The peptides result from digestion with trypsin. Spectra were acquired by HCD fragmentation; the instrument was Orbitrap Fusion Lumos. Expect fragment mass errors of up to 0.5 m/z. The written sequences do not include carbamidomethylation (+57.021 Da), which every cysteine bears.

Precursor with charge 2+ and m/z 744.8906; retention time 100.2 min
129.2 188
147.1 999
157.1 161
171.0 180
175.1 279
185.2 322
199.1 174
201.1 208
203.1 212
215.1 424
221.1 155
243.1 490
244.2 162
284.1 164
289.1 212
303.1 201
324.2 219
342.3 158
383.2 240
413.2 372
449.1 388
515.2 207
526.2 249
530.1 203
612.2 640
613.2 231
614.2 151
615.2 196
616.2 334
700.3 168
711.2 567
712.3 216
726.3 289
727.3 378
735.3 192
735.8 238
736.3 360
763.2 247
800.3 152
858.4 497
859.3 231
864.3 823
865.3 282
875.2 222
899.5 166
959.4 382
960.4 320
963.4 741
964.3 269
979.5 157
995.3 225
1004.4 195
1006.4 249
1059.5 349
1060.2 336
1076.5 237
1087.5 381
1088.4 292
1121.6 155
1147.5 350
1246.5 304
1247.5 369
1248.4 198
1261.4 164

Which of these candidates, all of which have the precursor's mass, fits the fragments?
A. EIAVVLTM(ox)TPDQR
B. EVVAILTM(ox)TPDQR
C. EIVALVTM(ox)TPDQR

Best fit: C

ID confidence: 0.99
Fragment assignments:
y1 175.1
y2 303.1
y4 515.2
y5 616.2
y6 763.2
y7 864.3
y8 963.4
y9 1076.5
y10 1147.5
y11 1246.5
b2 243.1
b4 413.2
b5 526.2
b7 726.3
y1-H2O 157.1
b3-H2O 324.2
a2 215.1
parent-H2O++ 736.3
y7 isotope 865.3
y8 isotope 964.3